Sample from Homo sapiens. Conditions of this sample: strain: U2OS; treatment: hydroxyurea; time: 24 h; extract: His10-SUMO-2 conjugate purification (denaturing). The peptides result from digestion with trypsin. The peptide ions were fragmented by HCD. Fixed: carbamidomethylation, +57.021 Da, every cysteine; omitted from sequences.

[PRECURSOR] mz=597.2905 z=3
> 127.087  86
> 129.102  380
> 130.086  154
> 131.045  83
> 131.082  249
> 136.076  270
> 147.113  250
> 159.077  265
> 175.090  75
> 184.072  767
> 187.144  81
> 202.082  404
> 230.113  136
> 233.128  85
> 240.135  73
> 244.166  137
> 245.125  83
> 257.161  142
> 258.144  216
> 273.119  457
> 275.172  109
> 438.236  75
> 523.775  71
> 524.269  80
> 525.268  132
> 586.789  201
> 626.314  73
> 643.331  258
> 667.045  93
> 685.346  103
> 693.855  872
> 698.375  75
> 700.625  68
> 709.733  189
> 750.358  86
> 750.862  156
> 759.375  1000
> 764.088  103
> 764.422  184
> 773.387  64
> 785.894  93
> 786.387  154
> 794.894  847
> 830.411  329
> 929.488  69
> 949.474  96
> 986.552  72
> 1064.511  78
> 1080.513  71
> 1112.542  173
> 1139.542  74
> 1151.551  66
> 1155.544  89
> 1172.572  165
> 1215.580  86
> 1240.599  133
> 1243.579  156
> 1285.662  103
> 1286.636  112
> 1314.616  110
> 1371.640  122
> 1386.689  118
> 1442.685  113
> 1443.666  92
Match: [Carbamyl]-SAAMTLNERFTSYQK
Reliability: 99%
Monoisotopic mass: 1788.8465 Da | Cleavages seen: 13 of 14 | From protein: Bcl-2-associated transcription factor 1 (BCLAF1, Q9NYF8)
Explained peaks:
y1-H2O: 129.102
y1-NH3: 130.086
b1: 131.045
Y immonium: 136.076
y1: 147.113
b2-H2O: 184.072
b2: 202.082
a3: 245.125
y2-H2O: 257.161
y2-NH3: 258.144
b3: 273.119
y2: 275.172
y3: 438.236
y4: 525.268
y9^2+: 586.789
y5: 626.314
y10^2+: 643.331
y11-NH3^2+: 685.346
y11^2+: 693.855
y12-NH3^2+: 750.862
y12^2+: 759.375
y6: 773.387
y13-H2O^2+: 785.894
y13-NH3^2+: 786.387
y13^2+: 794.894
y14^2+: 830.411
y7: 929.488
y9-NH3: 1155.544
y9: 1172.572
y10: 1285.662